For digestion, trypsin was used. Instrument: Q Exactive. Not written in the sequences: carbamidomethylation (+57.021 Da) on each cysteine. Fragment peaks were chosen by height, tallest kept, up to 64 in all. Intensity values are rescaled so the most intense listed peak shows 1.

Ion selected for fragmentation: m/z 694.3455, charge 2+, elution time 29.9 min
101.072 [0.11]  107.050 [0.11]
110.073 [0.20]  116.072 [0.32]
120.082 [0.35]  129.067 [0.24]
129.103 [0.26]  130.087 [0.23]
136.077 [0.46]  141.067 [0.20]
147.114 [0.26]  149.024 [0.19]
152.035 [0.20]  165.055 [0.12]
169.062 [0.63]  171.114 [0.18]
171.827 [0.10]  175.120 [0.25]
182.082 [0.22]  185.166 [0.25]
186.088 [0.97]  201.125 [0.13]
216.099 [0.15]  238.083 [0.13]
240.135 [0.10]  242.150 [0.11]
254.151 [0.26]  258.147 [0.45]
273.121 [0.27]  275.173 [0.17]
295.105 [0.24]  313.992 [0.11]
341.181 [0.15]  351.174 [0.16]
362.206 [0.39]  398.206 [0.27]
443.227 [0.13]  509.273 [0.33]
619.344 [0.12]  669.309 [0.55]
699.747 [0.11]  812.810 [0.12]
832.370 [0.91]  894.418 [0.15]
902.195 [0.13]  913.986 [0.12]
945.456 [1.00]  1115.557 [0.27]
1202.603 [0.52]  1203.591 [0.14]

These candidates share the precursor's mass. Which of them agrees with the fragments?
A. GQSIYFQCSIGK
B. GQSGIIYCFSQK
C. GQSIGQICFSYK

It's B: GQSGIIYCFSQK.

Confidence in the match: 99%
Assigned peaks: imm Q = 101.072, imm F = 120.082, y1-H2O = 129.103, y1-NH3 = 130.087, imm Y = 136.077, y1 = 147.114, b2-NH3 = 169.062, GI internal = 171.114, b2 = 186.088, QS internal = 216.099, y2-NH3 = 258.147, b3 = 273.121, y2 = 275.173, y3 = 362.206, b5 = 443.227, y4 = 509.273, y5 = 669.309, y6 = 832.370, y7 = 945.456, y9 = 1115.557, y10 = 1202.603